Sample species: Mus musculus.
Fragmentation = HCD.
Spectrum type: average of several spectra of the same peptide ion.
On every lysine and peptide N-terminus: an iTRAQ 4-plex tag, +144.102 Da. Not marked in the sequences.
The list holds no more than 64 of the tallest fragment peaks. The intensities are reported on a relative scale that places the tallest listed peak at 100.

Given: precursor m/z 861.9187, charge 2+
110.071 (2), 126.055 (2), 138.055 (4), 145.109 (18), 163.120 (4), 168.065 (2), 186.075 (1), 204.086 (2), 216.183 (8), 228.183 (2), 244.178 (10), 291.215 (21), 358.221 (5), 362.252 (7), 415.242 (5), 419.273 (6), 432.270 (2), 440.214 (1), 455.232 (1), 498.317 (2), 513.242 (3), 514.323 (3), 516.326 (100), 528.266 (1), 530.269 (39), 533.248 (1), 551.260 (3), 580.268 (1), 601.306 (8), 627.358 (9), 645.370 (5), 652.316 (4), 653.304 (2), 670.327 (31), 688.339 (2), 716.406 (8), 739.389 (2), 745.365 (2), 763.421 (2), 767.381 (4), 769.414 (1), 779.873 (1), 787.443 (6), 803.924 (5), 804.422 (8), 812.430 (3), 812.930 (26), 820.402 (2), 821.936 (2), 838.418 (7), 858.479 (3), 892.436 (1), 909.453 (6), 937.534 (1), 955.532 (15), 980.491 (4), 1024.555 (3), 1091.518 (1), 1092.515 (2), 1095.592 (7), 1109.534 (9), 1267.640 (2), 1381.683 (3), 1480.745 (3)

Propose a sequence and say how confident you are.
VNGDAS[Phospho]PAAAEPGAK
Match confidence: 99%

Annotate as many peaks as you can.
145.109 tag ion
216.183 a1
244.178 b1
291.215 y1
358.221 b2
362.252 y2
415.242 b3
419.273 y3
440.214 internal PAAAE
498.317 y4-H2O
513.242 b4-NH3
516.326 y4
530.269 b4
601.306 b5
627.358 y5-H2O
645.370 y5
670.327 b6-H3PO4
716.406 y6
767.381 b7-H3PO4
787.443 y7
812.930 parent-H3PO4^2
838.418 b8-H3PO4
858.479 y8
909.453 b9-H3PO4
955.532 y9
980.491 b10-H3PO4
1024.555 y10-H3PO4
1095.592 y11-H3PO4
1109.534 b11-H3PO4
1267.640 y13-H3PO4
1381.683 y14-H3PO4

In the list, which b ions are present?
b1, b2, b3, b4 and b5.